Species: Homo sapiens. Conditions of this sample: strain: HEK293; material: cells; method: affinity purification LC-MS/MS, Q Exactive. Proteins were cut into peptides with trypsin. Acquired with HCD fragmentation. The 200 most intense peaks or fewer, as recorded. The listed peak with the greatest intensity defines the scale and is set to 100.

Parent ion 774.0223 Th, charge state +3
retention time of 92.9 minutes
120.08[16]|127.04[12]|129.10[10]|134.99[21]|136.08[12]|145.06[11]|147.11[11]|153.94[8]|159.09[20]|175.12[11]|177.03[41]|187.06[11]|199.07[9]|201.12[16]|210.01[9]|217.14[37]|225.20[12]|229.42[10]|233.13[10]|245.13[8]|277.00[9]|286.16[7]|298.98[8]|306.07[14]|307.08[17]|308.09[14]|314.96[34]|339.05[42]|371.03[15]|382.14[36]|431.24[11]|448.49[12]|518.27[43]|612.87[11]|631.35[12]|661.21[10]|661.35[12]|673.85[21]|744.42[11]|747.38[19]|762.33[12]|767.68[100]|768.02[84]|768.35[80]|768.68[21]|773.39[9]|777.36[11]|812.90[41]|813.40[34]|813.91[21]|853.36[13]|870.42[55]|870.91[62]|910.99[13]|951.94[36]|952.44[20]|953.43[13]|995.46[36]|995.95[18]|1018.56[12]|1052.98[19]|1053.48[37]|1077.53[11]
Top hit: QSNSYDMFMRGEEILSGAQR at M+1 [moderate]; QSN(deam)SYDMFMRGEEILSGAQR [very low]
Deamidation and a 13C precursor both add about 1 Da.
From protein: Aspartate--tRNA ligase, cytoplasmic (DARS1, P14868); Protein positions: 412-431; Neutral mass: 2319.045 Da (M+1 peak)
Annotated peaks (top candidate):
m/z 767.68: p-H2O+++
m/z 768.02: p-H2O+++ M+1
m/z 768.35: p-H2O+++ M+2
m/z 870.42: y15++
m/z 518.27: y5+
m/z 812.90: y14++
m/z 951.94: y16++
m/z 995.46: y17++
m/z 813.40: y14++ M+1
m/z 673.85: y12++
m/z 768.68: p-H2O+++ M+3
m/z 952.44: y16++ M+1
m/z 747.38: y13++
m/z 120.08: Imm-F
m/z 631.35: y6+
m/z 136.08: Imm-Y
m/z 431.24: y4+
m/z 175.12: y1+
m/z 199.07: b2-NH3+